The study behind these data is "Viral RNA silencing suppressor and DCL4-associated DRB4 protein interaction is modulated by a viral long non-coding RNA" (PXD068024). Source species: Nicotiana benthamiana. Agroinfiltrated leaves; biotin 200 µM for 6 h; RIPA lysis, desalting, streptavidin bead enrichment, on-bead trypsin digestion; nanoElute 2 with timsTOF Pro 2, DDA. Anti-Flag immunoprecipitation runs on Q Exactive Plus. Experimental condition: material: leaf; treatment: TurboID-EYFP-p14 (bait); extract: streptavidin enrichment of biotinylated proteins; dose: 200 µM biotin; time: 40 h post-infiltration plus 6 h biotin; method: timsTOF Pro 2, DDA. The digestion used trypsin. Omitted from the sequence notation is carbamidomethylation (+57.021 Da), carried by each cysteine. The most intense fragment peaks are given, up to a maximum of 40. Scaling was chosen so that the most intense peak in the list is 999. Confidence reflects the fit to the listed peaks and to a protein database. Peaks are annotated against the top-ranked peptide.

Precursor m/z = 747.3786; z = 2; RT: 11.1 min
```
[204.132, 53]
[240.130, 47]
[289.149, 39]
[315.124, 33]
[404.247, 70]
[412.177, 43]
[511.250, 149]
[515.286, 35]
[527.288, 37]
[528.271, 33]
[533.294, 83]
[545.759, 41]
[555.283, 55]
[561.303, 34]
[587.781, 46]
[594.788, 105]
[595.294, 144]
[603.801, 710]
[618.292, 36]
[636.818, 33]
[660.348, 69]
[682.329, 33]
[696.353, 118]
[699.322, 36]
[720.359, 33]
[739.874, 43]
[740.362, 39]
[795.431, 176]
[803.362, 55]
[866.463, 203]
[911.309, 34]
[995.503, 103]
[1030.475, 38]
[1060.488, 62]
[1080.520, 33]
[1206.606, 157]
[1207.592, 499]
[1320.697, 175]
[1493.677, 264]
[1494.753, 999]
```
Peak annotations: 404.247: y3 +KEK | 533.294: y4 +E | 696.353: y5 +Y | 795.431: y6 +V | 866.463: y7 +A | 995.503: y8 +E | 555.283: y9++ +N | 1206.606: y10 +P | 603.801: y10++ | 660.348: y11++ +L | 699.322: b7 | 515.286: y4-H2O | 594.788: y10-H2O++ | 595.294: y10-NH3++ | 511.250: int. PNEAV
First choice: SSLPNEAVYEKEK, probability 0.99
Mods: none
Elemental formula: C65H104N16O24
Mass error: +1.1 ppm
Share of listed intensity explained: 44%
Bond coverage: 9 of 12
Observed mass: 1492.743 Da
Order not shown by the fragments: K11-K13